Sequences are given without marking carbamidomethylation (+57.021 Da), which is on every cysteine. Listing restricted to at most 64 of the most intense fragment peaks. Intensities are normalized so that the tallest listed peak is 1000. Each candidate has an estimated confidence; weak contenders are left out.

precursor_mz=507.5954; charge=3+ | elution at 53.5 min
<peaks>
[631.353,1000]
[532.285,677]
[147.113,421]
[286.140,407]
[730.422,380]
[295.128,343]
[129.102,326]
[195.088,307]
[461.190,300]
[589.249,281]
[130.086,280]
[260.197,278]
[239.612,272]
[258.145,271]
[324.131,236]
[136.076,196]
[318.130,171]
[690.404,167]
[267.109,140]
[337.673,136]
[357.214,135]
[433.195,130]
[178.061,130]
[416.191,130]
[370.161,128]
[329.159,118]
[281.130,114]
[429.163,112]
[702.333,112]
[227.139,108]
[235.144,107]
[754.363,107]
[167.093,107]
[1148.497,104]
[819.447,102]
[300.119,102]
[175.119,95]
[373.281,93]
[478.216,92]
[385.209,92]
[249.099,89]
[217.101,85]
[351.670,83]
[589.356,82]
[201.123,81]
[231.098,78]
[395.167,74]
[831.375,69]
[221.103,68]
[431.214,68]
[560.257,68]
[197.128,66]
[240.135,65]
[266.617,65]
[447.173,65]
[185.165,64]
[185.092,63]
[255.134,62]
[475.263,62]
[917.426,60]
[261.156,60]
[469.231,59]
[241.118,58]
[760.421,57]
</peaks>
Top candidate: GHEHQLETTDILK
How sure: near certain
Other candidates: nothing close
Precursor error: +0.9 ppm | Cleavages seen: 10 of 12 | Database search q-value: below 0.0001 | Protein match: Outer membrane protein transport protein, Ompp1/FadL/TodX family (HMPREF0397_0080, D5RA45) | Organism: Fusobacterium nucleatum | Neutral mass: 1519.764 Da | Residues the ladder does not order: G1-H2, T9-D10
Fragment ions:
ion	m/z
y1-H2O	129.102
y1-NH3	130.086
y1	147.113
a2	167.093
b2	195.088
b4^2	231.098
y2	260.197
b5^2	295.128
int. TTD-H2O	300.119
int. TTD	318.130
b3	324.131
b6^2	351.670
y3	373.281
int. EHQ	395.167
b7^2	416.191
int. TTDI	431.214
a4	433.195
int. ETTD	447.173
b4	461.190
b5	589.249
y5	589.356
y6	690.404
b6	702.333
y7	819.447
b7	831.375
b10	1148.497

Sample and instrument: Sampled organism(s): Fusobacterium nucleatum subsp. nucleatum ATCC 23726. Conditions of this sample: strain: ATCC 23726; material: cells; genome: NZ_CP028109.1. Cleavage enzyme: trypsin. Acquired on Orbitrap Fusion with HCD.